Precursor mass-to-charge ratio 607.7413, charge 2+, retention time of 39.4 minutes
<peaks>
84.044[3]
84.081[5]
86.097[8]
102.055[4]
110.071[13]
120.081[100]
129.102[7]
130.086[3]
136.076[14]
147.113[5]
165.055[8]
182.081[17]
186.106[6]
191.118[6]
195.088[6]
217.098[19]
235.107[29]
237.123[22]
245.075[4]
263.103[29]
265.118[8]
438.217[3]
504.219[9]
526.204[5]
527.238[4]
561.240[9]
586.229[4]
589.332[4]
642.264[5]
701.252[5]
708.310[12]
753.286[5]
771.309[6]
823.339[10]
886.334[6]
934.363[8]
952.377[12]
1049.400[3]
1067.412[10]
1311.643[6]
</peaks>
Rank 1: FDEDFGHGGAY
Probability: 99%
Chemical formula: C55H67N13O19
Calculated mass: 1213.4676 Da
Share of listed intensity explained: 66%
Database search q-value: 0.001
Organism: Sordaria macrospora
Specificity: one end was not made by the enzyme
Residues whose order the peaks leave open: H7-A10
Annotation:
ion	m/z
y1	182.081
y5	504.219
y6	561.240
y7	708.310
y8	823.339
y9	952.377
y10	1067.412
b2	263.103
y9-H2O	934.363
y10-H2O	1049.400
a2	235.107
internal GH	195.088
internal DE	245.075
immonium E-H2O	84.044
immonium E	102.055
immonium H	110.071
immonium F	120.081
immonium Y	136.076

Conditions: The sample derives from Sordaria macrospora. The peptides result from digestion with trypsin.